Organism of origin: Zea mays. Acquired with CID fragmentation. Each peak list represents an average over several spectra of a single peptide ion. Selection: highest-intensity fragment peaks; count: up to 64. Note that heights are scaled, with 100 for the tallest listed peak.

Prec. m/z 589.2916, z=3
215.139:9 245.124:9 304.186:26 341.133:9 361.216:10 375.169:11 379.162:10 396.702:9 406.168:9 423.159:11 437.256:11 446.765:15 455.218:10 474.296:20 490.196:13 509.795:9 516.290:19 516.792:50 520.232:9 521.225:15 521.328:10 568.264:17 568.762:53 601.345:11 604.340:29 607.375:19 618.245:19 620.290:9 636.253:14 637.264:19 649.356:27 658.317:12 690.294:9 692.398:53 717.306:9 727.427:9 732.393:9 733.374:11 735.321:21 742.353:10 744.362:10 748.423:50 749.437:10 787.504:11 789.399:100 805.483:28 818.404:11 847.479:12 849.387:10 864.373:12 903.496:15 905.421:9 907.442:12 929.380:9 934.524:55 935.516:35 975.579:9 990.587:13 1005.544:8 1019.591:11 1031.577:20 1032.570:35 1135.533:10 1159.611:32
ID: SYQDAAVELGEELVSR (near certain, 99%)
Mods: none
Formula: C75H120N20O29
Calculated mass: 1764.8530 Da
Share of listed intensity explained: 24%
Residues whose order the peaks leave open: S1-Q3, D4-A5, V14-R16
Peak assignments: y7 at 789.399; b7 at 735.321; y4 at 474.296; y9 at 1031.577; y9++ at 516.290; b6-H2O at 618.245; b6 at 636.253; b8 at 864.373; y11++ at 601.345; y3 at 361.216; b3 at 379.162; b7-H2O at 717.306; y2-NH3 at 245.124; y6 at 732.393